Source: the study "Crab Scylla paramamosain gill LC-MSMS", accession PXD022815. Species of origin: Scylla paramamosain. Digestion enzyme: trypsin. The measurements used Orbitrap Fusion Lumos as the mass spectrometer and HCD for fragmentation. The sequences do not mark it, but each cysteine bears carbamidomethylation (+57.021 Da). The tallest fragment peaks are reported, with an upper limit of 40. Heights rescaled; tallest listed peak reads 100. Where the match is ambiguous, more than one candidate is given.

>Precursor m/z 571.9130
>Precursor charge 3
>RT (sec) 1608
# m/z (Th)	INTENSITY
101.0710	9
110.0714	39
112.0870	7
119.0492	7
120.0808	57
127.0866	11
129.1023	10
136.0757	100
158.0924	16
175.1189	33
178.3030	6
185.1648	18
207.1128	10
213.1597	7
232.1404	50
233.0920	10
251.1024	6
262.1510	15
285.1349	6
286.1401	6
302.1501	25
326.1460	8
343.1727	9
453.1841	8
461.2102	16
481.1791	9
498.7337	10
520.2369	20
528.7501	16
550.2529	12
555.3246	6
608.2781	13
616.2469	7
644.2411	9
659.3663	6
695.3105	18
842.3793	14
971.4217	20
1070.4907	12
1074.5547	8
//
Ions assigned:
  110.07 imm(H)
  112.09 imm(R-17)
  120.08 imm(F)
  136.08 imm(Y)
  158.09 y1-17
  175.12 y1
  232.14 y2
  251.10 a2
  461.21 y4
  481.18 int DNNH
  608.28 y5
  616.25 a5
  644.24 b5
  695.31 y6
  842.38 y7
  971.42 y8
  1070.49 y9
Sequence: YDNNHVEFSFNDGR - 0.99
PTMs: none
Share of listed intensity explained: 64%
Bond coverage: 8 of 13
Protein's organism: Scylla paramamosain
Neutral mass: 1712.717 Da
Order not shown by the fragments: Y1-H5, N11-D12